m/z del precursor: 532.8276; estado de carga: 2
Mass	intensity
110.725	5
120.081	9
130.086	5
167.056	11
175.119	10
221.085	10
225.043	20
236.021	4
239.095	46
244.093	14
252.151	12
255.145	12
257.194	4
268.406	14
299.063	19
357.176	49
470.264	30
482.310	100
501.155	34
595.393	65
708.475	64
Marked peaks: 175.119 is y1; 244.093 is b2; 255.145 is y2-NH3; 357.176 is b3; 470.264 is b4; 482.310 is y4; 595.393 is y5; 708.475 is y6
Best candidate: (+27.99)-TNLLLPLPR
Conf.: highly likely
PTMs: formylation on the N-terminus | Chemical formula: C49H85N13O13 | Monoisotopic mass: 1063.6390 Da | Precursor error: +1.6 ppm | Intensity explained: 64% | Protein match: Uncharacterized protein (CHLRE_09g401701v5, A0A2K3DF22) | Organism: Chlamydomonas reinhardtii | Observed mass: 1063.641 Da | Order taken from the database: T1-N2, P6-P8

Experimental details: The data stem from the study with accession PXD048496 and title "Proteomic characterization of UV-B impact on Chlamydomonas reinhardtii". The sample was sourced from Chlamydomonas reinhardtii. Protease for the digest: trypsin. The peptides were measured on Q Exactive HF.